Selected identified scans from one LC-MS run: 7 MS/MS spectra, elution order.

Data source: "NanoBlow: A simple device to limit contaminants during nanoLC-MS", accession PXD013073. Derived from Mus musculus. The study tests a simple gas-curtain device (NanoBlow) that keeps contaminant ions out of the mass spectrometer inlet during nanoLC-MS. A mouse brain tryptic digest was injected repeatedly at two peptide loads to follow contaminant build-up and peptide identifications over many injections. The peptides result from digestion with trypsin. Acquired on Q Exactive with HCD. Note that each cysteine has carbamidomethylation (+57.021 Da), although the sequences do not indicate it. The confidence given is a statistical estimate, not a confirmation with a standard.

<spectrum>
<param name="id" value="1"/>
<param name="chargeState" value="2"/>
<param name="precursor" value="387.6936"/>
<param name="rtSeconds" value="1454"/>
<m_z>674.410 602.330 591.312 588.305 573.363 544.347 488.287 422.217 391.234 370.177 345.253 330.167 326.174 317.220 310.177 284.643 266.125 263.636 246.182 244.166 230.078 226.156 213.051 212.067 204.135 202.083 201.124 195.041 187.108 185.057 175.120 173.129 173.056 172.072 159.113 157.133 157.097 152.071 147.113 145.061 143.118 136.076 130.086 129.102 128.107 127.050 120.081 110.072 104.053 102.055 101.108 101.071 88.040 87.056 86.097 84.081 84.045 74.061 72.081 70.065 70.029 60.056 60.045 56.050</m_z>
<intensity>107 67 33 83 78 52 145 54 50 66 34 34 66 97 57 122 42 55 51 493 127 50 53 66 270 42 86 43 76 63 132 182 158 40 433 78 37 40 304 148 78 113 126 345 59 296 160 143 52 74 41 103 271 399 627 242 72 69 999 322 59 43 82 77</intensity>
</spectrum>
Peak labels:
147.11	y1
244.17	y2
391.23	y3
488.29	y4
602.33	y5
173.06	b2
129.10	y1-H2O
130.09	y1-NH3
226.16	y2-H2O
145.06	a2
70.07	P immonium
84.08	K-NH3 immonium
87.06	N immonium
88.04	D immonium
101.11	K immonium
120.08	F immonium
Assignment: GDNPFPK
Chance of being right: 99%
Alternatives: nothing close

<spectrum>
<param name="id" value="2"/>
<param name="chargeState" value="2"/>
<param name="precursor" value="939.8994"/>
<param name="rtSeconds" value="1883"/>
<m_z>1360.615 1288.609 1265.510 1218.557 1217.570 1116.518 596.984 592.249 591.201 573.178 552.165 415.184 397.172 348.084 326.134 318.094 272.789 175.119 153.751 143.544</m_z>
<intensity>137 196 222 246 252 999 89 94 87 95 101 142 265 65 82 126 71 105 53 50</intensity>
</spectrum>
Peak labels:
175.12	y1
1116.52	y9
1217.57	y10
1288.61	y11
318.09	b3
591.20	b6
573.18	b6-H2O
Assignment: DSDDSAATPQDETIEER
Chance of being right: 90%
Alternatives: nothing close

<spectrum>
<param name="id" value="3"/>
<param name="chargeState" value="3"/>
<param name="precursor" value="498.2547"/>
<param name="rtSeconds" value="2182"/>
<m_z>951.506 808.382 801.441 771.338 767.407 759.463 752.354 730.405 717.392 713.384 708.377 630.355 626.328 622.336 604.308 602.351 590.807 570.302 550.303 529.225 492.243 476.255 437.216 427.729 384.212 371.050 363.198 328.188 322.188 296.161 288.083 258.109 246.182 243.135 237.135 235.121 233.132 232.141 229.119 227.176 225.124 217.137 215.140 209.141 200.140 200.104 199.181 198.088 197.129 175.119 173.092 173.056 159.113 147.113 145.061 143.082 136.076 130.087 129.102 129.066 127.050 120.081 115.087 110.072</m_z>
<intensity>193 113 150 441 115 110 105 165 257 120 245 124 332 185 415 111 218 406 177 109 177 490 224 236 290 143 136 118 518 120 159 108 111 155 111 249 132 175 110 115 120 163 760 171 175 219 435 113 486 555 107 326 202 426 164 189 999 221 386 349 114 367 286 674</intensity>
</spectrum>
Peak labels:
147.11	y1
246.18	y2
602.35	y5
730.41	y6
801.44	y7
143.08	b2
200.10	b3
529.23	b6
129.10	y1-H2O
130.09	y1-NH3
713.38	y6-NH3
115.09	a2
492.24	precursor-H2O+++
258.11	int. GAE
328.19	int. EVV
136.08	Y immonium
Assignment: AAGAEEYAQQEVVK
Chance of being right: 99%
Alternatives: nothing close

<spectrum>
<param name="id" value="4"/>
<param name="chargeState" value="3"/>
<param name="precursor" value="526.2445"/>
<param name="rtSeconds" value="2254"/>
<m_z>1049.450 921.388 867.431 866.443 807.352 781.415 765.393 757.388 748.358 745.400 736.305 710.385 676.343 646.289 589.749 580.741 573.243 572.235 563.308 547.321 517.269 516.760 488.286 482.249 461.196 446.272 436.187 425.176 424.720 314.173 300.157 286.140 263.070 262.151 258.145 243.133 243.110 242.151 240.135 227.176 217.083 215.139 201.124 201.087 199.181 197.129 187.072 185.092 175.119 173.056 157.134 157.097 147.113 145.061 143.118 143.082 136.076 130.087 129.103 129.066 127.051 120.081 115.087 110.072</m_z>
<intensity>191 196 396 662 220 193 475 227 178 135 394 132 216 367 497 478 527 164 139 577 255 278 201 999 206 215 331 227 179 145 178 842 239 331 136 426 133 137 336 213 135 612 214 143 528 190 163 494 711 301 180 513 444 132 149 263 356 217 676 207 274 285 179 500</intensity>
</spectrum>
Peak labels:
147.11	y1
436.19	y3
573.24	y4
736.31	y5
807.35	y6
921.39	y7
461.20	y7++
1049.45	y9
589.75	y10++
646.29	y11++
173.06	b2
286.14	b3
129.10	y1-H2O
130.09	y1-NH3
580.74	y10-H2O++
145.06	a2
258.15	a3
243.11	int. GAN
300.16	int. LEG
110.07	H immonium
136.08	Y immonium
Assignment: GDLLEGANAYHCEK
Chance of being right: 99%
Alternatives: nothing close

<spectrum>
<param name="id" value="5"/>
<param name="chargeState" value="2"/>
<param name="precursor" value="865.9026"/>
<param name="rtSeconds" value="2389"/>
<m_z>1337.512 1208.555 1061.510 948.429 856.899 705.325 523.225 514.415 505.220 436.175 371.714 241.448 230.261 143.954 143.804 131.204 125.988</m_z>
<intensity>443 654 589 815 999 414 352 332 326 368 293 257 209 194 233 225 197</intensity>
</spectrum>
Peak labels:
705.33	y5
948.43	y7
1061.51	y8
1208.56	y9
523.23	b4
505.22	b4-H2O
856.90	precursor-H2O++
Assignment: EQQHFLQDCQELR
Chance of being right: 90%
Alternatives: nothing close

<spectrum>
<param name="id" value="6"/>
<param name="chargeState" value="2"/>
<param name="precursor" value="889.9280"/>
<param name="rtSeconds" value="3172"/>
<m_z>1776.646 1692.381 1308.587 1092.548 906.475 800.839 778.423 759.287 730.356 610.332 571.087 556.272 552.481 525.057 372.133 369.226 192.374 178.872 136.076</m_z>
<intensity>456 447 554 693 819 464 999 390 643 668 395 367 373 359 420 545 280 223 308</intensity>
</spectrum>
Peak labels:
369.23	y3
610.33	y6
778.42	y8
906.48	y10
1092.55	y11
372.13	b4
Assignment: GGPCVESWGAPAPGSPPR
Chance of being right: 90%
Alternatives: nothing close

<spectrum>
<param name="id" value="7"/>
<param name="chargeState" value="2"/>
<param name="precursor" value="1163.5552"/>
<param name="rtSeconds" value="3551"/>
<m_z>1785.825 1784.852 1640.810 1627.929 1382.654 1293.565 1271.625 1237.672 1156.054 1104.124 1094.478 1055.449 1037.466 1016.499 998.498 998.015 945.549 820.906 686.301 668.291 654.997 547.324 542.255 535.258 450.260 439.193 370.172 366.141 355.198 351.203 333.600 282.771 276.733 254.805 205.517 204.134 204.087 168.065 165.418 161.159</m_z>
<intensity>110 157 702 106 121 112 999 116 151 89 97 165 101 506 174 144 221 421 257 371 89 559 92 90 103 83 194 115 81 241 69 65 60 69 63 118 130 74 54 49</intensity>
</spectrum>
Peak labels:
204.13	y2
351.20	y3
547.32	y5
1016.50	y9
1271.63	y12
1640.81	y16
820.91	y16++
1784.85	y18
542.26	b5
686.30	b7
1055.45	b11
998.50	y9-H2O
1382.65	y13-NH3
668.29	b7-H2O
1037.47	b11-H2O
1293.57	b14-NH3
355.20	int. SPLG
370.17	int. PGSQ
Assignment: EDSPLGSPGSQPGTPDEQPVFGK
Chance of being right: 90%
Alternatives: nothing close